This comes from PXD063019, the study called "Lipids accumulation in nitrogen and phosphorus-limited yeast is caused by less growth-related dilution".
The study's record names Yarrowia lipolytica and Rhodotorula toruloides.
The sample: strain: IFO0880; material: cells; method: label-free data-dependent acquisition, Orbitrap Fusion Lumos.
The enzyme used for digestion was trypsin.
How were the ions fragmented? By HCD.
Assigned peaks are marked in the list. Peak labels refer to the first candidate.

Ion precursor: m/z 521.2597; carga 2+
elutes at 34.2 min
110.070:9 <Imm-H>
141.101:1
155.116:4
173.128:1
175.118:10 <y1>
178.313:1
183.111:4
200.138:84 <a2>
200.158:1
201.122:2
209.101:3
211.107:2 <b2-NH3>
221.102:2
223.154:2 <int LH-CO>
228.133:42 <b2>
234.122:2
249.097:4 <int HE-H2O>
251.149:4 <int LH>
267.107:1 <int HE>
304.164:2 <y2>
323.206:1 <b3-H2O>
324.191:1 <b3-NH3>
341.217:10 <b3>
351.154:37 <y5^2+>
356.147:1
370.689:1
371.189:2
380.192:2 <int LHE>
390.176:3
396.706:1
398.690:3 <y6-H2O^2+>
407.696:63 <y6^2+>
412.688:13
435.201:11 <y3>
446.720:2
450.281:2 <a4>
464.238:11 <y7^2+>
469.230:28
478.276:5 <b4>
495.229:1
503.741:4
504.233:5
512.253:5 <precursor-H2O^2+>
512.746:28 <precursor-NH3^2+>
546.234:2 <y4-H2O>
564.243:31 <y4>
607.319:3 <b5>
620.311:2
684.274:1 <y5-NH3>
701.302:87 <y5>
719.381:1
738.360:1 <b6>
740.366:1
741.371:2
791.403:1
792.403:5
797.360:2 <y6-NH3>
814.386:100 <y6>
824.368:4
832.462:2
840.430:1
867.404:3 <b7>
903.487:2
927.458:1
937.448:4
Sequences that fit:
1. NILHEMER (confidence 99%)
Mods: none | Intensity explained: 84% | Bonds covered: 7 of 7 | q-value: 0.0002 | Measured neutral mass: 1040.505 Da | Residues the ladder does not order: none